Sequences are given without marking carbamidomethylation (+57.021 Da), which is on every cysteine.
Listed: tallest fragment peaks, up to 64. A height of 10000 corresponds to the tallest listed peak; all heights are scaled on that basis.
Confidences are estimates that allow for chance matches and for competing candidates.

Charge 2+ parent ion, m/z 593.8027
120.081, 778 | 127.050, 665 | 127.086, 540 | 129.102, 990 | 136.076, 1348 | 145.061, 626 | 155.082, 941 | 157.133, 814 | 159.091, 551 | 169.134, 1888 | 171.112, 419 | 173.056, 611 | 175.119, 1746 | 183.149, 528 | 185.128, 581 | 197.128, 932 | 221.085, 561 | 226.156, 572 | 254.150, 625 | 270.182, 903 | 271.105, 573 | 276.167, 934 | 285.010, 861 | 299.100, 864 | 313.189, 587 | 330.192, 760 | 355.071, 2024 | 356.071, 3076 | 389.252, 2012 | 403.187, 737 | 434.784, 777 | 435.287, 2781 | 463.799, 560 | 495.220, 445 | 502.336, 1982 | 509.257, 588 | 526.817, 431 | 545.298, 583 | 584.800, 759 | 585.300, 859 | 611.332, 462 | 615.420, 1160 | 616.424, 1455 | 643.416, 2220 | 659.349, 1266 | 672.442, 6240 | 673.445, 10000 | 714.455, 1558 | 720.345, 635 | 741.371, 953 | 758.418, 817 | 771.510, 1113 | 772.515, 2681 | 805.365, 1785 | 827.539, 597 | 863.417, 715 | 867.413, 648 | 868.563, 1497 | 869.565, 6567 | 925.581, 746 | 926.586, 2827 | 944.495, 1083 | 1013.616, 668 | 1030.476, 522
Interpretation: QNWVNQLER
Chance of being right: 90%
Next best: nothing close
PTMs: none; Chemical formula: C51H79N17O16; Monoisotopic mass: 1185.5891 Da; Intensity explained: 9%; Cleavages seen: 5 of 8; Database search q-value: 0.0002; Protein match: Probable fatty-acid-CoA ligase FadD5 (Fatty-acid-CoA synthetase) (Fatty-acid-CoA synthase) (fadD5, O07411); Residues: 26-34; Precursor neutral mass: 1185.591 Da
Assignments: 175.119 y1+ | 659.349 y5+ | 944.495 y7+ | 585.300 parent-H2O++ iso1 | 758.418 y6+ | 584.800 parent-H2O++ | 545.298 y4+ | 159.091 imm W

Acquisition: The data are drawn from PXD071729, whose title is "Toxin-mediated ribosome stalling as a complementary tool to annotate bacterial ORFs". The biological source of the sample is Mycobacterium tuberculosis H37Rv. Digestion enzyme: trypsin. For these measurements the instrument was Orbitrap Eclipse.